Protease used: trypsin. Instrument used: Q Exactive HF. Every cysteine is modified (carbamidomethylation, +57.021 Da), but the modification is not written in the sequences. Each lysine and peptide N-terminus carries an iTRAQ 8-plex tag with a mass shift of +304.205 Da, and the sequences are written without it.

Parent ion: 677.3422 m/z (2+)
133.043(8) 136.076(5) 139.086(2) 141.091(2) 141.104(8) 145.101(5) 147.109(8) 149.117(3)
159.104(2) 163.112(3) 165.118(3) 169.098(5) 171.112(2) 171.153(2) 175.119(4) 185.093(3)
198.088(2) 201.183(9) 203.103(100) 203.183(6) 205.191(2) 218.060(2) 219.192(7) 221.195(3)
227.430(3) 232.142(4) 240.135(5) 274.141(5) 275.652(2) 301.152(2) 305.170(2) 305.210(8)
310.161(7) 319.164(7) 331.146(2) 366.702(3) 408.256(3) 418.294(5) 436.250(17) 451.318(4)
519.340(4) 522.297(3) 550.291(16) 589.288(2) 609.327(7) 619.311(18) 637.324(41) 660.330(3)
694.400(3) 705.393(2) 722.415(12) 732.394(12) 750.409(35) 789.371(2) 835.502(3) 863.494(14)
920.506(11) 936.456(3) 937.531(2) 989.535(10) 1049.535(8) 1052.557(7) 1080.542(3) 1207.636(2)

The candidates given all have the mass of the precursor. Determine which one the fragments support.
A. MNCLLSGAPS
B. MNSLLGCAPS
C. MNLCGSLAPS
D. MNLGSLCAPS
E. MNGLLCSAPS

MNSLLGCAPS, candidate B. In terms of matched b and y ions, the counts are 5 for A, 9 for B, 5 for C, 6 for D and 5 for E.

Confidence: 99%
Assignments: y2 203.103; y3 274.141; b1 436.250; b2 550.291; b3 637.324; b4 750.409; b5 863.494; b6 920.506; b7 1080.542; y2-H2O 185.093; b3-H2O 619.311; b4-H2O 732.394; a1 408.256; a2 522.297; a3 609.327; a4 722.415; a5 835.502; AP internal 169.098; LG internal 171.112; GC internal 218.060; immonium C(cam) 133.043; tag ion 305.210